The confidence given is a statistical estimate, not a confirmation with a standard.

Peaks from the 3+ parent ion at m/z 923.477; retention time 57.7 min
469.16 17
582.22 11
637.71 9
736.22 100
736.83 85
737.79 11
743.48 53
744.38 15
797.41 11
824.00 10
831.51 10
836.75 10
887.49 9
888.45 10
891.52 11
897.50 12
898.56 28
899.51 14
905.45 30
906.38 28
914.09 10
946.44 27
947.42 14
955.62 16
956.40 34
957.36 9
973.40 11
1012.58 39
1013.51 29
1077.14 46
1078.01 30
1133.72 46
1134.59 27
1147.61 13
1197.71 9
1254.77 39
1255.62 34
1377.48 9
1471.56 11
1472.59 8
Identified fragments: 637.71 [y18^3 or y12^2] | 797.41 [y15^2 or b15^2] | 831.51 [y8-H2O] | 898.56 [y17^2] | 946.44 [y9] | 947.42 [y9 iso1] | 956.40 [y18^2] | 973.40 [b9] | 1012.58 [y19^2] | 1077.14 [y20^2] | 1133.72 [y21^2] | 1147.61 [a11] | 1197.71 [y22^2] | 1254.77 [y24^2]
Possible sequences: {"FLGGQLELDSDGYVVTKPGTTQTSVR": "strong"}
Formula: C121H194N32O42
Theoretical neutral mass: 2767.4028 Da
Intensity explained: 36%
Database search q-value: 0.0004
Neutral mass: 2767.409 Da
Stretches of unproven order: F1-L2, S10-K17, P18-R26

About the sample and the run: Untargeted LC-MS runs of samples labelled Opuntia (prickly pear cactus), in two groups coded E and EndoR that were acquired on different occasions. Enzyme: trypsin. Fragmentation technique: CID. Fragment tolerance: 0.5 m/z.